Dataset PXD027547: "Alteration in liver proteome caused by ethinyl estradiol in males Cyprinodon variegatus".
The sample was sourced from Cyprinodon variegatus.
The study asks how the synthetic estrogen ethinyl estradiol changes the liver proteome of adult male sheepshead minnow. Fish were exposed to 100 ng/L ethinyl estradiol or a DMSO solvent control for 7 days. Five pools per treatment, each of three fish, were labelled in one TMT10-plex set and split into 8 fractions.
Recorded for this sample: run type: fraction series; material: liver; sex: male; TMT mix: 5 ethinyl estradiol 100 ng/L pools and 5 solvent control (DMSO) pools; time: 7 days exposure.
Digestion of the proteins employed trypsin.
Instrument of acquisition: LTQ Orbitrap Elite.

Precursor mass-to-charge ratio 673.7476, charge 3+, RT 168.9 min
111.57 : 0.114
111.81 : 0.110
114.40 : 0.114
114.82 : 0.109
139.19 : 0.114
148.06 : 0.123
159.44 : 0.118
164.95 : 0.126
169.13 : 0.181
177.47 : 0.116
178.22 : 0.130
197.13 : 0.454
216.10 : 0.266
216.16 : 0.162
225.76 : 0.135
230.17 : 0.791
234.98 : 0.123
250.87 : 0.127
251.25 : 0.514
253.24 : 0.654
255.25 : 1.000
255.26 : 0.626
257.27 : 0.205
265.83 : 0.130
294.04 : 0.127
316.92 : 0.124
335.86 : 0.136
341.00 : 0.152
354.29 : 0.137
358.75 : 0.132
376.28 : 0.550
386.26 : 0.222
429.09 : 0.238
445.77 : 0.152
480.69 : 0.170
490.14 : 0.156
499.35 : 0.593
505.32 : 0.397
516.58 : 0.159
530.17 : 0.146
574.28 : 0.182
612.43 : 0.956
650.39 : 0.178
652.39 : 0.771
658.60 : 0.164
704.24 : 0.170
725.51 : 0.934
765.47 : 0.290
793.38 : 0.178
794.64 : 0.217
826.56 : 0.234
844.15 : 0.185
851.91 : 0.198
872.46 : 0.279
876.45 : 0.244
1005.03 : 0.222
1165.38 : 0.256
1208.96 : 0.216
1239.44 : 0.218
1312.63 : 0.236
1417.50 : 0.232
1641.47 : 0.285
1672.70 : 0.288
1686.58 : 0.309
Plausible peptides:
1. (tmt)-VGLLLTNSQVIFEK(tmt)	99%
Theoretical neutral mass: 2018.2182 Da; Precursor mass error: +1.4 ppm; Explained intensity: 33%; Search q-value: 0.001; Measured neutral mass: 2018.221 Da; Order not shown by the fragments: V1-G2, N7-V10
Peak labels:
376.28: y1
505.32: y2
652.39: y3
765.47: y4
386.26: b2
499.35: b3
612.43: b4
725.51: b5
826.56: b6
230.17: cleaved tag